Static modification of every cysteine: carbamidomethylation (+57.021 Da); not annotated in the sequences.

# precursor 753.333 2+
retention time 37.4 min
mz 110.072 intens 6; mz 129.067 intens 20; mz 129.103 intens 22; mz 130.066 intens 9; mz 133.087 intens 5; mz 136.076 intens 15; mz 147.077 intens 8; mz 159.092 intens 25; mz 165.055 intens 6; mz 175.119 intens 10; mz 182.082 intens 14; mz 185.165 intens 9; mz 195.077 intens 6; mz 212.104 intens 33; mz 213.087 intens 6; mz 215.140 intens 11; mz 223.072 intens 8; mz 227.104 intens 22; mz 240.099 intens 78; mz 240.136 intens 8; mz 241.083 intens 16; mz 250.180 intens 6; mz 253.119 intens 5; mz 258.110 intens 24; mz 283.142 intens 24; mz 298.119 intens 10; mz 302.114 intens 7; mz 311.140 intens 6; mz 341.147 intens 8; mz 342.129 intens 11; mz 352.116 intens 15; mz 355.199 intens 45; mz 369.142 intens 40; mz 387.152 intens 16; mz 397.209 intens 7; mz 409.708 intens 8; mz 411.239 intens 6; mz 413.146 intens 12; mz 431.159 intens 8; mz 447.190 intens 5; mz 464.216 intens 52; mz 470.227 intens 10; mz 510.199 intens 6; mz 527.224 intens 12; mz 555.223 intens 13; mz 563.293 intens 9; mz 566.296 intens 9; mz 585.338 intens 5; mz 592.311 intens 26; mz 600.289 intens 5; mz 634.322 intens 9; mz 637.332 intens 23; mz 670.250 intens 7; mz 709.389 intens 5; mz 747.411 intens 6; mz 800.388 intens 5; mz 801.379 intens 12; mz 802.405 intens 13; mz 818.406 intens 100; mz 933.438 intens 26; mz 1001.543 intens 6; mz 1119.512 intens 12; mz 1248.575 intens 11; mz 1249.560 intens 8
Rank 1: EQEWDPEKPNAY, probability 99%
Formula: C67H92N16O24 | Matched intensity: 72% | Bond coverage: 8 of 11 | Taxon: Homo sapiens
Marked peaks: 818.406 y7, 240.099 b2-18, 464.216 y4, 355.199 internal-PEK, 369.142 b3-18, 212.104 internal-PN, 592.311 y5, 933.438 y8, 159.092 imm. W, 258.110 b2, 283.142 internal-PNA, 637.332 internal-PEKPNA, 227.104 internal-PE, 387.152 b3, 241.083 b2-17, 136.076 imm. Y, 182.082 y1, 555.223 b4-18, 801.379 y7-17, 413.146 internal-EWD-18, 1119.512 y9, 342.129 internal-DPE, 470.227 internal-DPEK, 566.296 internal-PEKPN, 431.159 internal-EWD, 409.708 y7^2, 670.250 b5-18, 302.114 internal-WD, 411.239 internal-KPNA, 213.087 internal-DP, 447.190 y4-17, 253.119 y2

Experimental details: Sample species: Homo sapiens. Peptide fragmentation: HCD.